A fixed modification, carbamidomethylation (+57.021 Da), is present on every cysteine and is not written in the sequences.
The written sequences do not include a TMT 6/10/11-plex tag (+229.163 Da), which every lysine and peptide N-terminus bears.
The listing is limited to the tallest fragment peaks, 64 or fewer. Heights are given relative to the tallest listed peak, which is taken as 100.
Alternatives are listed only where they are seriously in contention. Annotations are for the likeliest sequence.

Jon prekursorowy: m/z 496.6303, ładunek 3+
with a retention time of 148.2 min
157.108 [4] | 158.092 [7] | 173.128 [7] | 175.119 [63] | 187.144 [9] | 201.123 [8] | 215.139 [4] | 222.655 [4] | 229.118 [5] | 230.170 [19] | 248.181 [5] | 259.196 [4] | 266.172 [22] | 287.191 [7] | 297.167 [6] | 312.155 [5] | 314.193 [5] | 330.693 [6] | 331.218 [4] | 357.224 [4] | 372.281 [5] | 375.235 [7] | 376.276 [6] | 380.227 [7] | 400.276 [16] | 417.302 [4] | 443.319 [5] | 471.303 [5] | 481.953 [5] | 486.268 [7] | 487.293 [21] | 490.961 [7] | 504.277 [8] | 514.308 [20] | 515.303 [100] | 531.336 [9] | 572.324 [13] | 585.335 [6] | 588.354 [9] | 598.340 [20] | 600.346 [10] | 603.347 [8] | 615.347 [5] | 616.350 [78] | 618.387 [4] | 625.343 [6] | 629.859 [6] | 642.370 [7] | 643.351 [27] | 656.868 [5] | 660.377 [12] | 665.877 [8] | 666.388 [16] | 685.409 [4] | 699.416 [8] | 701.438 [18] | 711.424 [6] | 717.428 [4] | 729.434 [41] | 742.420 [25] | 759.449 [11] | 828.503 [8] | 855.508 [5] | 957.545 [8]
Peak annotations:
- 157.11: y1-H2O
- 158.09: y1-NH3
- 173.13: int. SI-CO
- 175.12: y1
- 187.14: int. TL-CO
- 201.12: int. SI
- 215.14: int. TL
- 222.66: y3(2+)
- 229.12: int. LD
- 230.17: whole tag
- 259.20: a1
- 266.17: y4(2+)
- 287.19: b1
- 314.19: y2-NH3
- 330.69: y5(2+)
- 331.22: y2
- 357.22: int. SIR
- 372.28: a2
- 380.23: y6(2+)
- 400.28: b2
- 486.27: int. ESIR
- 487.29: y8(2+)
- 514.31: y4-NH3
- 515.30: b3
- 531.34: y4
- 588.35: a4
- 598.34: b4-H2O
- 616.35: b4
- 642.37: y5-H2O
- 643.35: y5-NH3
- 660.38: y5
- 701.44: a5
- 711.42: b5-H2O
- 729.43: b5
- 742.42: y6-NH3
- 759.45: y6
- 828.50: b6
- 855.51: y7-NH3
- 957.55: b7
Possible sequences:
#1 GLDTLVESIRR	99%
Modifications: only the fixed ones
Calculated mass: 1486.8670 Da
Error: +1.4 ppm
From protein: B-cell lymphoma/leukemia 10 (BCL10, O95999)
Protein's organism: Homo sapiens
Precursor neutral mass: 1486.869 Da
Order not fixed by the main ion series: none

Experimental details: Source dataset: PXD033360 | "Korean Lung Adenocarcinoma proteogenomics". Species sampled: Homo sapiens. Sample details: material: lung tissue; clinical group: never-smoker lung adenocarcinoma without EGFR or ALK alteration; extract: tryptic peptides, high-pH reversed-phase fraction, global proteome; fraction: 14. The enzyme used for digestion was trypsin. Precursors were fragmented using HCD; instrument: Q Exactive.